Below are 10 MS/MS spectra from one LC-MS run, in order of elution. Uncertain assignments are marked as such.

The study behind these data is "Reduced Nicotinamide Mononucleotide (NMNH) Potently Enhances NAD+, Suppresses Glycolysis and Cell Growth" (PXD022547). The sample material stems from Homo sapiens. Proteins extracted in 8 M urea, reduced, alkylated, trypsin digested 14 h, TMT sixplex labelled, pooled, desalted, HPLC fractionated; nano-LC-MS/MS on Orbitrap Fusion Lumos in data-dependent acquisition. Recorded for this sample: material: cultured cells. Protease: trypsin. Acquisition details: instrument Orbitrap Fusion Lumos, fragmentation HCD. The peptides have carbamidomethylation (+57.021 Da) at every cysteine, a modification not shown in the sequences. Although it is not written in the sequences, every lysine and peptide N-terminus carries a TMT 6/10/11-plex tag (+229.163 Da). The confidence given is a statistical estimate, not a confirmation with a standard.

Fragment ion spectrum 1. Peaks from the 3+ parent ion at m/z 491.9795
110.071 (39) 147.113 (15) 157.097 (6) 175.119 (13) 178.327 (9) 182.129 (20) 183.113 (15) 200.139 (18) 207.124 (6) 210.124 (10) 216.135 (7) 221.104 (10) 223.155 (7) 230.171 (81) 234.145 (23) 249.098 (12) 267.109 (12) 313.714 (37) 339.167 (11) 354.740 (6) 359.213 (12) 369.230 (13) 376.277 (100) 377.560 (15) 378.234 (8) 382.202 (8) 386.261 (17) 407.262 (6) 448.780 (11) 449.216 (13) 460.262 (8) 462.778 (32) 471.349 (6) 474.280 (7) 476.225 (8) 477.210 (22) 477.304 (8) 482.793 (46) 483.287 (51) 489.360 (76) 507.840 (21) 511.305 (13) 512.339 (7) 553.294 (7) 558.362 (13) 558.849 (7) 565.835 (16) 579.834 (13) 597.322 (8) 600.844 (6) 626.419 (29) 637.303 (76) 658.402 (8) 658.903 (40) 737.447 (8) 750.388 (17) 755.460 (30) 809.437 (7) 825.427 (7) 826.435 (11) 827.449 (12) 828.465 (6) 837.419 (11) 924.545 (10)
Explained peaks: 376.277 (y1 +K), 507.840 (y5^2), 558.362 (y6^2 +T), 359.213 (b1 +E), 460.262 (b2 +T), 223.155 (y2-H2O^2), 230.171 (whole tag)
ID: ETPPKSK - moderate, 80%; something unlisted - very weak, 20%

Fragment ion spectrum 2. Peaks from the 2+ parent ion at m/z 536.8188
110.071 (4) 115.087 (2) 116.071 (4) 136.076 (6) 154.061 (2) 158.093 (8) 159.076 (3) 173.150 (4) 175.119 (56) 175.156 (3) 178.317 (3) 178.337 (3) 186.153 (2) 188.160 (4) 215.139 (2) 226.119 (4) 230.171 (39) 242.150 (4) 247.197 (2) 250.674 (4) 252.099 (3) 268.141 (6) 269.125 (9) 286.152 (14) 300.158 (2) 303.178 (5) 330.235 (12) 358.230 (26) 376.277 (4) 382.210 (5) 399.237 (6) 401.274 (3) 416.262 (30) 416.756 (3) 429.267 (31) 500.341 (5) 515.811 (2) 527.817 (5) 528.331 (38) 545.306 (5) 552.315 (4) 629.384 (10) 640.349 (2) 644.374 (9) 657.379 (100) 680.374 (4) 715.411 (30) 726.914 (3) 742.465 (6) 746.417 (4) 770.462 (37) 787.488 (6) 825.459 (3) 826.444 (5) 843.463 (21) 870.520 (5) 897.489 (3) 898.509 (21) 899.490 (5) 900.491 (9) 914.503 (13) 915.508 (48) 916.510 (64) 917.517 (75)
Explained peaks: 175.119 (y1 +R), 303.178 (y2 +Q), 416.262 (y3 +L), 545.306 (y4 +E), 644.374 (y5 +V), 715.411 (y6 +A), 358.230 (b1 +Q), 429.267 (b2 +A), 528.331 (b3 +V), 657.379 (b4 +E), 770.462 (b5 +L), 158.093 (y1-NH3), 286.152 (y2-NH3), 399.237 (y3-NH3), 640.349 (b4-NH3), 330.235 (a1), 401.274 (a2), 500.341 (a3), 629.384 (a4), 742.465 (a5), 527.817 (precursor-H2O^2), 242.150 (int LQ), 300.158 (int AVE), 230.171 (whole tag)
ID: QAVELQR - very strong, 99%
Theoretical neutral mass: 1071.6239 Da | Matched intensity: 56% | Backbone bonds with an ion: 6 of 6 | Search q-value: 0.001

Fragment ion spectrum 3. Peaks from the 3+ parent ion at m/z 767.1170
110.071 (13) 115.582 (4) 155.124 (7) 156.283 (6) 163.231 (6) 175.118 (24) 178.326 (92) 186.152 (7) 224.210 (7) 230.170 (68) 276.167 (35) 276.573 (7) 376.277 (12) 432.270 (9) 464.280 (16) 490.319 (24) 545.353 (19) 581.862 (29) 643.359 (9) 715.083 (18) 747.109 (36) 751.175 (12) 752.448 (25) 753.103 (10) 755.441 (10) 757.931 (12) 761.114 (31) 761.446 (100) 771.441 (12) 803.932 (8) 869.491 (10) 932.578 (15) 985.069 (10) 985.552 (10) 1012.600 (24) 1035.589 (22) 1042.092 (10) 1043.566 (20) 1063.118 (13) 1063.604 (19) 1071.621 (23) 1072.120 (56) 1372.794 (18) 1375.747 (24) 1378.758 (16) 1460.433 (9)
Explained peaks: 175.118 (y1 +R), 276.167 (y2 +T), 932.578 (y6), 1372.794 (y10), 985.069 (y15^2), 432.270 (b2 +TT), 545.353 (b3 +L), 771.441 (b5 +PE), 464.280 (b6^2 +R), 1012.600 (b14^2), 1063.118 (b15^2 +T), 869.491 (y13-NH3^2), 761.114 (precursor-H2O^3), 761.446 (precursor-NH3^3), 230.170 (whole tag)
ID: TTLPERPLTEVKAETR - very strong, 99%
Theoretical neutral mass: 2298.3313 Da | Matched intensity: 42% | Backbone bonds with an ion: 8 of 15 | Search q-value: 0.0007

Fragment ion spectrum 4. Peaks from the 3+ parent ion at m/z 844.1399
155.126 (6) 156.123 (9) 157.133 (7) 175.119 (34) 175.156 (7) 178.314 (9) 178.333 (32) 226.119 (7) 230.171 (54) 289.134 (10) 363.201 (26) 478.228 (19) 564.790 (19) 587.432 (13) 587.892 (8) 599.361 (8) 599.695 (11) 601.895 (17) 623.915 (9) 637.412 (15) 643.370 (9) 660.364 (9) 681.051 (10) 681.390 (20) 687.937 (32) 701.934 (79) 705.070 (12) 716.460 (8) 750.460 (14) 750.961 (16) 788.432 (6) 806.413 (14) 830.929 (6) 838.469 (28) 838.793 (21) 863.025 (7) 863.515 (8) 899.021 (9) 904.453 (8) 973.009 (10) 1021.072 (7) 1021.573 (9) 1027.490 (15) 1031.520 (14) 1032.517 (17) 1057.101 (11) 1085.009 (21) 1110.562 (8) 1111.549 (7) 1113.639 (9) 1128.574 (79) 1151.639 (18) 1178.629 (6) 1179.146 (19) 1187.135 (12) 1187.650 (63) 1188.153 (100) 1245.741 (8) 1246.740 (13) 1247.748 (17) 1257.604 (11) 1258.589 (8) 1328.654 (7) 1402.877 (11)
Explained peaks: 175.119 (y1 +R), 806.413 (y7), 1031.520 (y9 +PQ), 1128.574 (y10 +P), 564.790 (y10^2), 1257.604 (y11 +E), 1328.654 (y12 +A), 587.432 (b1 +K), 601.895 (b4^2 +EEK), 637.412 (b5^2 +A), 1402.877 (b6 +E), 701.934 (b6^2), 750.460 (b7^2 +P), 863.025 (b9^2 +PQ), 1021.072 (b12^2 +AMN), 289.134 (y2-NH3), 1111.549 (y10-NH3), 838.469 (precursor-NH3^3), 230.171 (whole tag), 750.961 (b7^2 M+1), 1021.573 (b12^2 M+1), 1032.517 (y9 M+1)
ID: KEEKAEPPQAMNALMR - very strong, 99%
Theoretical neutral mass: 2529.4016 Da | Matched intensity: 42% | Backbone bonds with an ion: 8 of 15 | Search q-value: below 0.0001

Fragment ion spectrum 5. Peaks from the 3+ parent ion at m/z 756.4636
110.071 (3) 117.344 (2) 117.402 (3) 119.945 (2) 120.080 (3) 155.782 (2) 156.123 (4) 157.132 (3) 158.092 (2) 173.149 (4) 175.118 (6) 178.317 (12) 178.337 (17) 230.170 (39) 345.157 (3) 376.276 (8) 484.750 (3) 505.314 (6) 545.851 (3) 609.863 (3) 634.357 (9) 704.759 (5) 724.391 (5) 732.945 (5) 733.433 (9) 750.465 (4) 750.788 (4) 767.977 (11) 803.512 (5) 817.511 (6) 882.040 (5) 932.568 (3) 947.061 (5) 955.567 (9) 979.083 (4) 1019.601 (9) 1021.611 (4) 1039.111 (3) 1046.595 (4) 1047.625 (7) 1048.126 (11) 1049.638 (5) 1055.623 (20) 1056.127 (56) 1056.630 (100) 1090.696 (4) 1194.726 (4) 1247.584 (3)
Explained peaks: 376.276 (y1 +K), 505.314 (y2 +E), 634.357 (y3 +E), 733.433 (y4 +V), 1090.696 (y5 +K), 545.851 (y5^2), 732.945 (y8^2 +FVQ), 803.512 (b3 +SKE), 1049.638 (b5 +FV), 767.977 (b7^2 +QK), 817.511 (b8^2 +V), 882.040 (b9^2 +E), 932.568 (b4-H2O), 750.465 (precursor-H2O^3), 750.788 (precursor-NH3^3), 120.080 (F immonium), 230.170 (whole tag)
ID: SKEFVQKVEEK - very strong, 99%
Theoretical neutral mass: 2266.3708 Da | Matched intensity: 29% | Backbone bonds with an ion: 7 of 10 | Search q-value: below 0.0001

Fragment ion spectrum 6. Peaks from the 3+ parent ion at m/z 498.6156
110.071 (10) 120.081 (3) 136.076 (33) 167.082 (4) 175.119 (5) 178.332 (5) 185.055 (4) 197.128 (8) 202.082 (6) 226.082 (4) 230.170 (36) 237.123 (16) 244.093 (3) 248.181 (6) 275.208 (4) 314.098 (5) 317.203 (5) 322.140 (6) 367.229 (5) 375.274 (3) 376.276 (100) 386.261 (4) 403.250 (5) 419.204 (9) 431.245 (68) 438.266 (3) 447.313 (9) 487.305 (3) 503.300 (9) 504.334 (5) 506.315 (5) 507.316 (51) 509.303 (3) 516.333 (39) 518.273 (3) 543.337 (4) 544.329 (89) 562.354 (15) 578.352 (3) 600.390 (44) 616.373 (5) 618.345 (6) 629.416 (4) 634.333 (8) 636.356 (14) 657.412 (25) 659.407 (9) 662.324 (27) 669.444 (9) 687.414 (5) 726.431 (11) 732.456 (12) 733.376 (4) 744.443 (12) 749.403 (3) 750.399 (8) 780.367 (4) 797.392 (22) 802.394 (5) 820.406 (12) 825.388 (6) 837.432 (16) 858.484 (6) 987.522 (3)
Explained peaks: 376.276 (y1 +K), 507.316 (y2 +M), 636.356 (y3 +E), 750.399 (y4 +N), 837.432 (y5 +S), 317.203 (b1 +S), 431.245 (b2 +N), 544.329 (b3 +I), 657.412 (b4 +L), 744.443 (b5 +S), 858.484 (b6 +N), 987.522 (b7 +E), 618.345 (y3-H2O), 733.376 (y4-NH3), 820.406 (y5-NH3), 726.431 (b5-H2O), 403.250 (a2), 516.333 (a3), 629.416 (a4), 202.082 (int SN), 226.082 (int NE-H2O), 244.093 (int NE), 230.170 (whole tag)
ID: SNILSNEMK - very strong, 99%
Theoretical neutral mass: 1492.8325 Da | Matched intensity: 60% | Backbone bonds with an ion: 8 of 8 | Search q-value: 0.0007

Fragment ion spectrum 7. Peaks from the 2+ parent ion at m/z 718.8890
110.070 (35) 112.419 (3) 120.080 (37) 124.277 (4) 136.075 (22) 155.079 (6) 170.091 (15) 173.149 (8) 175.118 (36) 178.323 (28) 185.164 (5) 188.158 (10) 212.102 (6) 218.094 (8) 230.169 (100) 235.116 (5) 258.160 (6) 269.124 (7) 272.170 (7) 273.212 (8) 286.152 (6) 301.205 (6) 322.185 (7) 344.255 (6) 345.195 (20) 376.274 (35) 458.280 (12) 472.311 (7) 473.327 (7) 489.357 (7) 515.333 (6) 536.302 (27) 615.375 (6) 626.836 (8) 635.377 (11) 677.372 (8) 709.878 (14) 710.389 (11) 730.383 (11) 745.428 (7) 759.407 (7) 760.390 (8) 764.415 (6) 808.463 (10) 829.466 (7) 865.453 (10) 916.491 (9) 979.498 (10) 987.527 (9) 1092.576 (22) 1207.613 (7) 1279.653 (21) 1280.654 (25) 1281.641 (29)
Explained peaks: 175.118 (y1 +R), 865.453 (y8), 979.498 (y9 +N), 1092.576 (y10 +L), 345.195 (b1 +D), 458.280 (b2 +L), 730.383 (b5 +NAS), 829.466 (b6 +V), 916.491 (b7 +S), 987.527 (b8 +A), 286.152 (y2-NH3), 709.878 (precursor-H2O^2), 710.389 (precursor-NH3^2), 120.080 (F immonium), 230.169 (whole tag)
ID: DLNASVSAFQR - very strong, 99%
Theoretical neutral mass: 1435.7622 Da | Matched intensity: 41% | Backbone bonds with an ion: 8 of 10 | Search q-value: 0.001

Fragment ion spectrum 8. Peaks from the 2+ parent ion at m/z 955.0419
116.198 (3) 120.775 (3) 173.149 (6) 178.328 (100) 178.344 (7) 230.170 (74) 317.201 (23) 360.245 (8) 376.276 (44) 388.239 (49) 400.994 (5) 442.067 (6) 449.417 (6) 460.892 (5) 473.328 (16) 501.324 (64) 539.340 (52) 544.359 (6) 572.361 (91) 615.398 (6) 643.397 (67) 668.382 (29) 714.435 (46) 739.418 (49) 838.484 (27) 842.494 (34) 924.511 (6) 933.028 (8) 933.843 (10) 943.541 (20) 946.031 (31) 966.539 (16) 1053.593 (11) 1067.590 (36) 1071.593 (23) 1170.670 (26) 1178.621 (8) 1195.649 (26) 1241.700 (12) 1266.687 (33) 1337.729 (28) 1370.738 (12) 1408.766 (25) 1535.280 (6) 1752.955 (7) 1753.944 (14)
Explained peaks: 376.276 (y1 +K), 539.340 (y2 +Y), 668.382 (y3 +E), 739.418 (y4 +A), 838.484 (y5 +V), 966.539 (y6 +Q), 1067.590 (y7 +T), 1195.649 (y8 +Q), 1266.687 (y9 +A), 1337.729 (y10 +A), 1408.766 (y11 +A), 317.201 (b1 +S), 388.239 (b2 +A), 501.324 (b3 +L), 572.361 (b4 +A), 643.397 (b5 +A), 714.435 (b6 +A), 842.494 (b7 +Q), 943.541 (b8 +T), 1071.593 (b9 +Q), 1170.670 (b10 +V), 1241.700 (b11 +A), 1370.738 (b12 +E), 1178.621 (y8-NH3), 1053.593 (b9-H2O), 360.245 (a2), 473.328 (a3), 615.398 (a5), 946.031 (precursor-H2O^2), 230.170 (whole tag)
ID: SALAAAQTQVAEYK - very strong, 99%
Theoretical neutral mass: 1908.0722 Da | Matched intensity: 83% | Backbone bonds with an ion: 13 of 13 | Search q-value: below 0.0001

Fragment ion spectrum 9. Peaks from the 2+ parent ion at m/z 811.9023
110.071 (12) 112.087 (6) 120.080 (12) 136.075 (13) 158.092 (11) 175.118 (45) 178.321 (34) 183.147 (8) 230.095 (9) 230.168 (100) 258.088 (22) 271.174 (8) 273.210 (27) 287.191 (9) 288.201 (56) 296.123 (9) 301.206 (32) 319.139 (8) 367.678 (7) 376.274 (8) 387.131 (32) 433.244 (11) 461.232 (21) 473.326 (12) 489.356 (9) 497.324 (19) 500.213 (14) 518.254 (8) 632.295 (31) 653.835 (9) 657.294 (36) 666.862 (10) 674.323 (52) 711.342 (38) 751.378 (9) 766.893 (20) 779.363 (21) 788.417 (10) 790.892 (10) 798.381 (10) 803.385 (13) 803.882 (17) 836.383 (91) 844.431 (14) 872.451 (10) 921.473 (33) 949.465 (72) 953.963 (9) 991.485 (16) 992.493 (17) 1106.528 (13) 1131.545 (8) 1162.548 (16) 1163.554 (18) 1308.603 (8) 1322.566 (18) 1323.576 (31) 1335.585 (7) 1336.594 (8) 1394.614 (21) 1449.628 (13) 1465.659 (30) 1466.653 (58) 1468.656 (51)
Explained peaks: 175.118 (y1 +R), 288.201 (y2 +L), 674.323 (y5 +PCE), 844.431 (y7 +GI), 991.485 (y8 +F), 1162.548 (y10 +GN), 1322.566 (y11 +C), 301.206 (b1 +A), 461.232 (b2 +C), 518.254 (b3 +G), 632.295 (b4 +N), 779.363 (b5 +F), 836.383 (b6 +G), 949.465 (b7 +I), 1335.585 (b10 +PCE), 158.092 (y1-NH3), 271.174 (y2-NH3), 657.294 (y5-NH3), 273.210 (a1), 433.244 (a2), 921.473 (a7), 803.385 (precursor-NH3^2), 230.095 (int PC-CO), 258.088 (int PC), 319.139 (int GNF), 387.131 (int PCE), 500.213 (int IPCE), 112.087 (R-NH3 immonium), 120.080 (F immonium), 230.168 (whole tag), 803.882 (precursor-NH3^2 M+1), 992.493 (y8 M+1), 1163.554 (y10 M+1), 1336.594 (b10 M+1)
ID: ACGNFGIPCELR - very strong, 99%
Theoretical neutral mass: 1621.7908 Da | Matched intensity: 64% | Backbone bonds with an ion: 9 of 11 | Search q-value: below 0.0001

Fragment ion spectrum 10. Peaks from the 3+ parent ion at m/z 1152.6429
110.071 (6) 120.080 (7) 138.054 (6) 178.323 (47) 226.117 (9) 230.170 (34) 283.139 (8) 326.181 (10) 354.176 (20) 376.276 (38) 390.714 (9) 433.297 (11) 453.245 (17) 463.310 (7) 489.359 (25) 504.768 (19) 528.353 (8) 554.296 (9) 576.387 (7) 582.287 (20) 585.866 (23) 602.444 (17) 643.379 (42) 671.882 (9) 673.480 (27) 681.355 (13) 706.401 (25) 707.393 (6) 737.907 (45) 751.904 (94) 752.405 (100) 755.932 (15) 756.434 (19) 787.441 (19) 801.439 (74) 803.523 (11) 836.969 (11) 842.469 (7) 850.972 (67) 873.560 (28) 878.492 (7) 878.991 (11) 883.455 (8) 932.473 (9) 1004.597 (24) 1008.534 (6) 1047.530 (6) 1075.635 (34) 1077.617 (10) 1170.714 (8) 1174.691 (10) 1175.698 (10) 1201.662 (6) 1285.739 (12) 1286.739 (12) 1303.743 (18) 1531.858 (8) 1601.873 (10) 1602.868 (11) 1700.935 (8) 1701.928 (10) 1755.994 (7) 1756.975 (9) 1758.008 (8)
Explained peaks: 376.276 (y1 +K), 489.359 (y2 +I), 602.444 (y3 +L), 673.480 (y4 +A), 873.560 (y6 +AE), 1004.597 (y7 +M), 1075.635 (y8 +A), 1303.743 (y10 +EV), 1755.994 (y16), 878.492 (y16^2), 528.353 (b6^2), 1170.714 (b7 +D), 585.866 (b7^2), 1285.739 (b8 +D), 643.379 (b8^2), 671.882 (b9^2 +G), 751.904 (b10^2 +C), 1601.873 (b11 +V), 801.439 (b11^2), 1700.935 (b12 +V), 850.972 (b12^2), 842.469 (b12-NH3^2), 226.117 (int PGA), 283.139 (int PGAG), 354.176 (int PGAGA), 453.245 (int PGAGAV), 230.170 (whole tag), 752.405 (b10^2 M+1), 878.991 (y16^2 M+1), 1286.739 (b8 M+1), 1602.868 (b11 M+1), 1701.928 (b12 M+1)
ID: AVKNAIDDGCVVPGAGAVEVAMAEALIK - very strong, 99%
Theoretical neutral mass: 3454.9136 Da | Matched intensity: 66% | Backbone bonds with an ion: 15 of 27 | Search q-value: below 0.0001